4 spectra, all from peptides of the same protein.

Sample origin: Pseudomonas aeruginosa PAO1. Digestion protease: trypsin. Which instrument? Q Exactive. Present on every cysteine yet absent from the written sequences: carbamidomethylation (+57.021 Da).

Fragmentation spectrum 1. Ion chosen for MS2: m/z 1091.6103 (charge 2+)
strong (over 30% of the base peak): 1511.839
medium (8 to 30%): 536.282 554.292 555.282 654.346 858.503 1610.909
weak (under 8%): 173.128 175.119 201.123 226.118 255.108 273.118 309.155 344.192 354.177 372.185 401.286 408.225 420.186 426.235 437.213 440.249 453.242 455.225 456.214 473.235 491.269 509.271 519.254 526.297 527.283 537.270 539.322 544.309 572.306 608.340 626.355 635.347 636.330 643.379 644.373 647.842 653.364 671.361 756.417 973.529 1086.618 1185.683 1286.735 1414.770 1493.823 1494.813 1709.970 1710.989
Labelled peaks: y1+ +R 175.119; y3+ +IL 401.286; y6+ +GAD 644.373; y8+ +TL 858.503; y9+ +D 973.529; y10+ +I 1086.618; y11+ +V 1185.683; y12+ +T 1286.735; y13+ +Q 1414.770; y14+ +P 1511.839; y14++ 756.417; y15+ +V 1610.909; y16+ +V 1709.970; b2+ +SL 201.123; b4+ +GN 372.185; b5+ +T 473.235; b6+ +V 572.306; b7+ +V 671.361; y6-H2O+ 626.355; y12-NH3++ 635.347; y14-H2O+ 1493.823; y14-NH3+ 1494.813; b4-H2O+ 354.177; b5-H2O+ 455.225; b5-NH3+ 456.214; b6-H2O+ 554.292; b6-NH3+ 555.282; b7-H2O+ 653.364; b7-NH3+ 654.346; a2+ 173.128; a4+ 344.192; a6+ 544.309; a7+ 643.379; internal PQ 226.118; internal GNT-H2O 255.108; internal GNT 273.118; internal VPQT 426.235
Peptide call: SLGNTVVPQTVIDTLGADILR (99%)

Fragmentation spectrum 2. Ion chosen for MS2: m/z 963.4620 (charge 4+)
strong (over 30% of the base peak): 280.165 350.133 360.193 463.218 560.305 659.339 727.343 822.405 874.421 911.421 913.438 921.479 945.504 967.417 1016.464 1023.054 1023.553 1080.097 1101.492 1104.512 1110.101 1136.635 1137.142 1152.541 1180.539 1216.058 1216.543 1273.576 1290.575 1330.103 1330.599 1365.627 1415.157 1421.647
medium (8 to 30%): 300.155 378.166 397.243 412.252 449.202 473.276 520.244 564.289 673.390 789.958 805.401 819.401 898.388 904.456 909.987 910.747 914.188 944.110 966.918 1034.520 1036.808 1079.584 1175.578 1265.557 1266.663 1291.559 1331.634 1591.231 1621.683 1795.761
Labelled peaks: y4+ 564.289; y5+ +Y 727.343; y6+ +F 874.421; y13+ 1621.683; y15+ +SS 1795.761; y15++ 898.388; y16++ +H 966.918; y17++ +V 1016.464; y19++ +GI 1101.492; y21++ +GT 1180.539; y22++ +A 1216.058; y23++ +D 1273.576; y24++ +L 1330.103; y25++ +A 1365.627; y25+++ 910.747; y26++ +V 1415.157; b4+ 397.243; b5+ +Y 560.305; b6+ +L 673.390; b3-H2O+ 280.165; internal LAD 300.155; internal ADY 350.133; internal PVY 360.193; internal DYV 378.166; internal ADYV 449.202; internal YLAD 463.218; internal PVYL 473.276; internal PVYLAD 659.339; y16++ isotope 967.417; y24++ isotope 1330.599
Peptide call: LSPVYLADYVALDAGTGIVHSSPAYGEDDFYTCKR (99%)

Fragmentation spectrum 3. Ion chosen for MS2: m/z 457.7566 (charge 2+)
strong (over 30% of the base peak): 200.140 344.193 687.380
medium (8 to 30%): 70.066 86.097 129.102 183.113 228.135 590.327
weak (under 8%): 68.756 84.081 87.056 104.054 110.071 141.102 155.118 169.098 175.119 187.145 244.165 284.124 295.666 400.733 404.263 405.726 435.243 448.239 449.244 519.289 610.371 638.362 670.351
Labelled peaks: y1+ +R 175.119; y3+ +KT 404.263; y4+ +D 519.289; y5+ +A 590.327; y5++ 295.666; y6+ +P 687.380; y6++ 344.193; y7++ +L 400.733; b2+ +NL 228.135; y6-NH3+ 670.351; a1+ 87.056; a2+ 200.140; prec-NH3++ 449.244; internal PA-CO 141.102; internal PA 169.098; internal PAD 284.124; immonium P 70.066; immonium K-NH3 84.081; immonium L/I 86.097
Peptide call: NLPADKTR (99%)

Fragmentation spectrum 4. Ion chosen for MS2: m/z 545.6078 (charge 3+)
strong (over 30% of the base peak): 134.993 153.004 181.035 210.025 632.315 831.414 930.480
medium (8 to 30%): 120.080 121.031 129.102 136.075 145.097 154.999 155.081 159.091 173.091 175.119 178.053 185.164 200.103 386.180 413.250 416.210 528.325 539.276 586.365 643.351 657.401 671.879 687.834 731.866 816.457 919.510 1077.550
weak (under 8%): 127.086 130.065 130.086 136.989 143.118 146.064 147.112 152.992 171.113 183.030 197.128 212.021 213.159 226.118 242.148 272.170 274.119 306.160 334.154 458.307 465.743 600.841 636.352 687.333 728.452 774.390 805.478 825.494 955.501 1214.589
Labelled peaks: y1+ +R 175.119; y2+ +P 272.170; y4+ +KQ 528.325; y5+ +D 643.351; y6+ +M 774.390; y7+ +G 831.414; y7++ 416.210; y8+ +V 930.480; y8++ 465.743; y9+ +F 1077.550; y9++ 539.276; y10++ +W 632.315; y12++ +AQ 731.866; b2+ +AT 173.091; y11-NH3++ 687.834; b2-H2O+ 155.081; b3-H2O+ 226.118; a2+ 145.097; internal AQW 386.180; immonium F 120.080; immonium W 159.091
Peptide call: ATAQWFVGMDKQPR (99%)

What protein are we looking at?
Isoleucine--tRNA ligase (ileS, Q9HVM4).

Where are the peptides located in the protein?
NLPADKTR (113-120), LSPVYLADYVALDAGTGIVHSSPAYGEDDFYTCKR (310-344), ATAQWFVGMDKQPR (415-428), SLGNTVVPQTVIDTLGADILR (612-632).

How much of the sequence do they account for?
Coverage 8% (78/943 residues).